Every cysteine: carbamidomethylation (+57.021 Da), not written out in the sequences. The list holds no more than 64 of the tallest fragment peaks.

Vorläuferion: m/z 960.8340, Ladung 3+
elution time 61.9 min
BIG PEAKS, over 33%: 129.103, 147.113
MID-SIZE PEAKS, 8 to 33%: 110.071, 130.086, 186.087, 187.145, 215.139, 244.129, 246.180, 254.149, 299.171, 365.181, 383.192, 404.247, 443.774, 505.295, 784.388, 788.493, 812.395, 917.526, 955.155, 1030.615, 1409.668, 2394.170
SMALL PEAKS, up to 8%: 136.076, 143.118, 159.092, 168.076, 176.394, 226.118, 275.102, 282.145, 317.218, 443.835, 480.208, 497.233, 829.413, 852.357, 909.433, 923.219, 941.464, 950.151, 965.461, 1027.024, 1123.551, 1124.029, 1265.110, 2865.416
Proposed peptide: QGLTDKWGIGVDSNQNHLEGIITSAVK
ID confidence: very likely, 90%
Theoretical neutral mass: 2879.4777 Da
Intensity explained: 74%
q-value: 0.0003
From protein: BMP family ABC transporter substrate-binding protein (FUT82_12460, A0AAE6M7N3)
Location: 251-277
Neutral mass: 2879.480 Da
Residues whose order the peaks leave open: Q1-G2, T4-W7, G8-H17, G20-I22
What each peak is:
110.071  Imm-H
129.103  y1-H2O
130.086  y1-NH3
147.113  y1
159.092  Imm-W
168.076  b2-H2O
186.087  b2
187.145  internal LT-CO
215.139  internal LT
244.129  internal DK
246.180  y2
282.145  b3-NH3
299.171  b3
317.218  y3
383.192  b4-NH3
404.247  y4
497.233  b5-H2O
505.295  y5
788.493  y8
812.395  b7-NH3
829.413  b7
917.526  y9
955.155  prec-NH3(3+)
1030.615  y10
1123.551  b21-NH3(2+)

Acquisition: Recorded for this sample: material: cell pellet. The enzyme used for digestion was trypsin. MS instrument: Q Exactive.